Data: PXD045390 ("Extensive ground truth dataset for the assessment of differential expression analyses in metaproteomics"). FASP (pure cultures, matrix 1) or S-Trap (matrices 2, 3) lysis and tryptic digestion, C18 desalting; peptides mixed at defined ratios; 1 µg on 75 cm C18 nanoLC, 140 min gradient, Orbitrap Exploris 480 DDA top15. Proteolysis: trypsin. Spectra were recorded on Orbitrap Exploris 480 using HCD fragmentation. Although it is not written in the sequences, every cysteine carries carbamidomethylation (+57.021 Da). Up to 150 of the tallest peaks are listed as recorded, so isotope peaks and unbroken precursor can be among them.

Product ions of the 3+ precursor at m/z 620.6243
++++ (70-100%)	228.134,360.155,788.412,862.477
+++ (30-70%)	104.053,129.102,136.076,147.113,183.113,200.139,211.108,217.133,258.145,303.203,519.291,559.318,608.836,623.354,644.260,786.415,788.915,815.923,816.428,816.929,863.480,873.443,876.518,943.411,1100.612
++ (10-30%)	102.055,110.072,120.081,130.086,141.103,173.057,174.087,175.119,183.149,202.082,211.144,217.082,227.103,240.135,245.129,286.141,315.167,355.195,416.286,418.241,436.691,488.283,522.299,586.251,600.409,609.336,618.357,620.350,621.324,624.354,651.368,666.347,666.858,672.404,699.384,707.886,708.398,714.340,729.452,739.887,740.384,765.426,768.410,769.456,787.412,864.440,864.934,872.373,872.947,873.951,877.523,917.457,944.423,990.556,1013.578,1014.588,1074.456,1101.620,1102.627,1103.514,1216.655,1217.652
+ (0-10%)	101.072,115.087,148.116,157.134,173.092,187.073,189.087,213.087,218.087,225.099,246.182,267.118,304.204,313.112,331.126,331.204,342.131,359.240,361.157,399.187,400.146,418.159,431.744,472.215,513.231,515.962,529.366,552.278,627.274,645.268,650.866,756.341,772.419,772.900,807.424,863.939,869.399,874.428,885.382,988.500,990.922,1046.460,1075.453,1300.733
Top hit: ERDNEIDAMYTSLFR, probability 99%
PTMs: none; Elemental formula: C79H122N22O28S; Error: -0.5 ppm; Explained intensity: 19%; Bonds covered: 8 of 14; Residues whose order the peaks leave open: E1-E5, S12-F14
Annotation: 102.055 = a1, 104.053 = immonium M, 120.081 = immonium F, 136.076 = immonium Y, 175.119 = y1, 418.241 = y3-NH3, 436.691 = b7^2, 472.215 = b8^2, 522.299 = y4, 623.354 = y5, 624.354 = y5 iso1, 644.260 = b5, 645.268 = b5 iso1, 768.410 = y6-H2O, 786.415 = y6, 787.412 = y6 iso1, 872.373 = b7, 917.457 = y7, 943.411 = b8, 988.500 = y8, 1046.460 = a9, 1074.456 = b9, 1075.453 = b9 iso1, 1103.514 = y9
Apparently also in the isolation window: INSENSLSHFEALLGVK, 3+, precursor 619.99. Ions: 147.113 = y1, 228.134 = b2, 246.182 = y2, 303.203 = y3, 315.167 = b3, 416.286 = y4, 600.409 = y6, 729.452 = y7, 876.518 = y8, 1013.578 = y9, 1100.612 = y10, 1300.733 = y12